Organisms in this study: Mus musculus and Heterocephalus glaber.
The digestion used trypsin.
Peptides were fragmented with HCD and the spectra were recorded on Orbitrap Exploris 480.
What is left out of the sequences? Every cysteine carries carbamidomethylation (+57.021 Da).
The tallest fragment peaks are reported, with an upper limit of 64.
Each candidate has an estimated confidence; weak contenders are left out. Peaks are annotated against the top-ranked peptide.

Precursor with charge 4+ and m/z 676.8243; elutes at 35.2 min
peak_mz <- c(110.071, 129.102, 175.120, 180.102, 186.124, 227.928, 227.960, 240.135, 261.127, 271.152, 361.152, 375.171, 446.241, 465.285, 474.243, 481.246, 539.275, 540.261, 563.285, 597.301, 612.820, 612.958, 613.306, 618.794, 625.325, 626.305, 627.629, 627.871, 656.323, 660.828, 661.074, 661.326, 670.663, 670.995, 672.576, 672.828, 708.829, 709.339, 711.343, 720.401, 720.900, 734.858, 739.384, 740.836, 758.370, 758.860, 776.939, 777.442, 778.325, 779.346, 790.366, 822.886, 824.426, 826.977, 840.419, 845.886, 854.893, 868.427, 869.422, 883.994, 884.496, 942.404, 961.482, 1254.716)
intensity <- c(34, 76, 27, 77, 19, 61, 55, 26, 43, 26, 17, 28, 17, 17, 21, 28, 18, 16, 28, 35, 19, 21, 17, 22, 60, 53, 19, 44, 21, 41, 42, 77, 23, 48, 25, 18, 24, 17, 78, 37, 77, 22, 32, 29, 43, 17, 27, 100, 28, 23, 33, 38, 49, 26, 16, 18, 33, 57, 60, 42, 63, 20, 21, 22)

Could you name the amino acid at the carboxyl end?
Residue: arginine (R).

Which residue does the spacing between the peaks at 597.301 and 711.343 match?
The separation is 114.042, consistent with asparagine (N) at residue mass 114.043.

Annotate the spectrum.
Imm-H 110.071, y1 175.120, b2 271.152, y8^2 481.246, b5 539.275, b10^2 563.285, y5 597.301, b11^2 612.820, y16^3 612.958, y11^2 618.794, b6 626.305, b17^3 627.629, precursor-CH4SO^4 660.828, precursor-CH4SO^4 M+1 661.074, precursor-CH4SO^4 M+2 661.326, precursor-NH3^4 672.576, precursor-NH3^4 M+1 672.828, y13-CH4SO^2 708.829, y6 711.343, b13^2 734.858, b7 739.384, y13^2 740.836, y14^2 790.366, y15-CH4SO^2 822.886, y7 824.426, y15-H2O^2 845.886, y15^2 854.893, b8 868.427, b8 M+1 869.422, y8 961.482

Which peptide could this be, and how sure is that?
* NRPGNSLEKEVEN(deam)M(ox)GAHLNAYSTR, 98%

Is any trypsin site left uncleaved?
Missed cleavages: 1; C-terminal to K9.

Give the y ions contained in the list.
y1, y5, y6, y7, y8, y11, y13, y14, y15 and y16.

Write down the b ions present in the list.
b2, b5, b6, b7, b8, b10, b11, b13 and b17.

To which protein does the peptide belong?
Cytochrome b-c1 complex subunit 1, mitochondrial (LOC101719627, G5AVL7, Heterocephalus glaber), residues 103 to 126.